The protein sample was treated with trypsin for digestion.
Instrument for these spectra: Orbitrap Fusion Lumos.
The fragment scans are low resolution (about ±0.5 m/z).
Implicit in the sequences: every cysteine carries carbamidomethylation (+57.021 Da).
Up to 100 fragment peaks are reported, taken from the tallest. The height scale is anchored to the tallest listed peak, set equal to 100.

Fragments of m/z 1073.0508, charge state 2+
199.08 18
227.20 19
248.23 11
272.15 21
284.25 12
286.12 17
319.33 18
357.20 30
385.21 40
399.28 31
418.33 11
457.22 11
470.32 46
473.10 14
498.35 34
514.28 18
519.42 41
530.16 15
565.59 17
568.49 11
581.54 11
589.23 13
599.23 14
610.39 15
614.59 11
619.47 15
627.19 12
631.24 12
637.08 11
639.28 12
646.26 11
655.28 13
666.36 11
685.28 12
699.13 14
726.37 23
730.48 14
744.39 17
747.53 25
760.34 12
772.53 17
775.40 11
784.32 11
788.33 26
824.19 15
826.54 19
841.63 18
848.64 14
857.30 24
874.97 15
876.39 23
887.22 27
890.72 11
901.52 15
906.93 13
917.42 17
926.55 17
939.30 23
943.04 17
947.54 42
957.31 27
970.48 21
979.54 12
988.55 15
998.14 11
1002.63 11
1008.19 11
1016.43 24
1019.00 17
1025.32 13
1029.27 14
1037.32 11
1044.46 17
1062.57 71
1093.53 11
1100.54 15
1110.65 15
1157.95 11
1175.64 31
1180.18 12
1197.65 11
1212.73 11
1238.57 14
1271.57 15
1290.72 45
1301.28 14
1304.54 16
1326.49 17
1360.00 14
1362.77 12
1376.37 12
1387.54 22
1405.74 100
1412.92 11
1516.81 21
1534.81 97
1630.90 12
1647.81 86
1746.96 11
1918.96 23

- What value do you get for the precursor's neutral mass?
  Taking the proton mass 1.00728 off the m/z and then multiplying by 2 gives 2144.087 Da.

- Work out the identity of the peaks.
  227.20 b2
248.23 y2
284.25 b3
319.33 y3
399.28 b4
418.33 y4
470.32 a5
498.35 b5
519.42 y5
730.48 y7-NH3
747.53 y7
876.39 y8
947.54 y9
970.48 b9
1062.57 y10
1175.64 y11
1290.72 y12
1405.74 y13
1534.81 y14
1647.81 y15
1746.96 y16
1918.96 y18

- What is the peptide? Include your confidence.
  ILGDVLEDDIDAEEVTVATK
Certainty: 90%